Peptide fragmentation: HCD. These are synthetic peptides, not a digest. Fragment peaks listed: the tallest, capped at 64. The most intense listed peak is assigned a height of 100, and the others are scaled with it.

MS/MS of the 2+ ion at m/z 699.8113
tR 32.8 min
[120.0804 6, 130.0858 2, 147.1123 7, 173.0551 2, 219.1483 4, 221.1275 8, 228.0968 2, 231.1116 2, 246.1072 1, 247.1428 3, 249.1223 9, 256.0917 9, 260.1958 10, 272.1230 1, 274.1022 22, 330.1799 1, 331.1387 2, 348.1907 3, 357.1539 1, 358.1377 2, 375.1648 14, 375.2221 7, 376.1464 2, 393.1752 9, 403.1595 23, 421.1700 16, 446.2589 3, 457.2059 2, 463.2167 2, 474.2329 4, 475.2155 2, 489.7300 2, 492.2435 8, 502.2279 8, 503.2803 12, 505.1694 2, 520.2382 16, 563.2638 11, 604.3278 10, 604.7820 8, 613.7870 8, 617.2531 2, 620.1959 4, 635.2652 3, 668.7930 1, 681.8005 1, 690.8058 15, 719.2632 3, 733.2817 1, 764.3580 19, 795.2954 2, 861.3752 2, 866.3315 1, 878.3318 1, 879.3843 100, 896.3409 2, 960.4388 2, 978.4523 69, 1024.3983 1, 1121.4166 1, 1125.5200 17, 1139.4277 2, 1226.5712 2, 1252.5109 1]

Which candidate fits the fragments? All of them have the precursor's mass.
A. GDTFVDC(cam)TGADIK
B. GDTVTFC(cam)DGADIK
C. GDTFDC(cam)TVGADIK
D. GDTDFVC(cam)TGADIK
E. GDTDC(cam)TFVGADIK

Candidate A.

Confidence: confident
What each peak is: [(120.0804, "imm. F"), (130.0858, "y_1-NH3"), (147.1123, "y_1"), (173.0551, "b_2"), (219.1483, "internal FV-CO"), (221.1275, "internal TF-CO"), (231.1116, "internal TF-H2O"), (246.1072, "a_3"), (247.1428, "internal FV"), (249.1223, "internal TF"), (256.0917, "b_3-H2O"), (260.1958, "y_2"), (274.1022, "b_3"), (330.1799, "internal TFV-H2O"), (348.1907, "internal TFV"), (375.2221, "y_3"), (393.1752, "a_4"), (403.1595, "b_4-H2O"), (421.1700, "b_4"), (446.2589, "y_4"), (463.2167, "internal DTFV"), (489.7300, "y_9++"), (492.2435, "a_5"), (502.2279, "b_5-H2O"), (503.2803, "y_5"), (520.2382, "b_5"), (563.2638, "y_10++"), (604.3278, "y_6"), (604.7820, "y_11-H2O++"), (613.7870, "y_11++"), (617.2531, "b_6-H2O"), (635.2652, "b_6"), (690.8058, "prec-H2O++"), (764.3580, "y_7"), (795.2954, "b_7"), (861.3752, "y_8-H2O"), (878.3318, "b_8-H2O"), (879.3843, "y_8"), (896.3409, "b_8"), (960.4388, "y_9-H2O"), (978.4523, "y_9"), (1024.3983, "b_10"), (1121.4166, "b_11-H2O"), (1125.5200, "y_10"), (1139.4277, "b_11"), (1226.5712, "y_11"), (1252.5109, "b_12")]